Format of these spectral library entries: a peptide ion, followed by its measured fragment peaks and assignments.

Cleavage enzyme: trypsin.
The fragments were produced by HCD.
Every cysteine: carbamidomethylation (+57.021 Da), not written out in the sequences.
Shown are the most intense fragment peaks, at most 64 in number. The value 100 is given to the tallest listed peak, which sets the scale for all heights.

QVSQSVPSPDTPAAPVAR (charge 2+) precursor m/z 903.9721
175.119 2 y1+
183.113 1
198.087 3 int. SQ-H2O
200.139 4 a2+
210.124 1 b2-H2O+
216.098 5 int. SQ
228.134 5 b2+
280.131 1
285.119 4 int. SQS-H2O
297.155 7 b3-H2O+
298.139 1 b3-NH3+
303.130 1 int. SQS
315.165 5 b3+
384.187 5
396.223 4
402.197 1 int. VSQS
408.186 2
414.236 1
425.211 3 b4-H2O+
426.197 3 b4-NH3+
442.276 6 y4+
443.224 2 b4+
465.246 1
483.257 2
494.236 2
495.219 7
497.768 1 y10++
501.267 1
512.246 5 b5-H2O+
513.234 3 b5-NH3+
530.256 3 b5+
566.295 1
583.323 2
584.311 1
589.811 2 y12++
593.306 3
594.289 3
601.327 1 a6+
611.315 7 b6-H2O+
612.299 1 b6-NH3+
629.324 3 b6+
639.346 1 y13++
681.403 6 y7+
737.349 1
782.451 12 y8+
894.964 6 p-H2O++
994.532 8 y10+
1081.561 2 y11+
1160.599 2 y12-H2O+
1178.615 100 y12+
1277.674 4 y13+
1364.718 5 y14+
1579.810 3 y16+
Probability correct: 99%

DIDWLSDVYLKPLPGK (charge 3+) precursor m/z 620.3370
126.939 2
129.102 5 y1-H2O+
130.065 3
130.086 1 y1-NH3+
132.081 2
136.076 3 imm Y
141.102 3
143.045 1
147.113 3 y1+
156.101 6
159.077 1
159.091 16 imm W
183.113 5
184.097 1
187.087 1
201.123 100 a2+
204.134 3 y2+
229.118 17 b2+
255.149 1
272.176 5 int. WL-CO
274.117 16 int. DW-CO
283.176 2 y3-H2O+
284.103 4
298.140 3
300.170 1 int. WL
301.186 28 y3+
302.111 25 int. DW
316.150 5 a3+
339.240 3 int. LKP
344.145 11 b3+
387.223 1
415.199 6 int. IDW
458.286 3 y8++
465.198 3 int. SDVY
502.226 4 a4+
507.820 5 y9++
511.323 18 y5+
530.225 3 b4+
550.286 1
565.331 3 y10++
578.277 5
608.848 14 y11++
615.383 2
617.257 1
639.419 12 y6+
665.389 12 y12++
714.446 1
716.325 2
752.506 9 y7+
753.498 3
758.426 3 y13++
758.930 3 y13++ isotope
815.942 6 y14++
879.382 1
915.567 15 y8+
916.559 9
917.537 1
1014.635 5 y9+
1015.620 2
1029.599 1
1129.656 7 y10+
1216.691 16 y11+
1329.763 3 y12+
1330.751 3
Probability correct: 99%

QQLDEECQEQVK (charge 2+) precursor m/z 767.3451
127.170 5
127.196 6
128.082 5
129.066 7
129.102 27 y1-H2O+
130.086 18 y1-NH3+
136.075 5
146.092 9
147.113 42 y1+
153.101 5
175.118 16
199.674 9
212.103 8
229.117 8 int. LD
239.114 23 b2-H2O+
240.097 63 b2-NH3+
245.077 6 int. DE
246.180 26 y2+
248.159 14
257.124 23 b2+
258.109 5 int. QE
259.095 5 int. EE
289.095 5 int. CQ
328.114 5
347.228 23
352.196 5 b3-H2O+
353.182 24 b3-NH3+
356.229 6 y3-H2O+
357.213 8 y3-NH3+
358.163 7 int. LDE
374.240 7 y3+
422.204 8
467.225 9 b4-H2O+
468.211 8 b4-NH3+
489.282 18
503.285 16 y4+
553.307 5
611.300 6
629.368 7
631.341 16 y5+
701.383 7
703.392 31
725.309 5 b6-H2O+
749.372 9
749.829 16
750.342 7
758.341 100 p-H2O++
791.372 38 y6+
902.395 7 y7-H2O+
920.416 46 y7+
1013.394 7 b8-H2O+
1031.462 9
1032.434 6 y8-NH3+
1049.454 36 y8+
1142.450 15 b9-H2O+
1147.479 5
1164.487 60 y9+
1270.483 7 b10-H2O+
1277.563 47 y10+
1369.575 6 b11-H2O+
Probability correct: 99%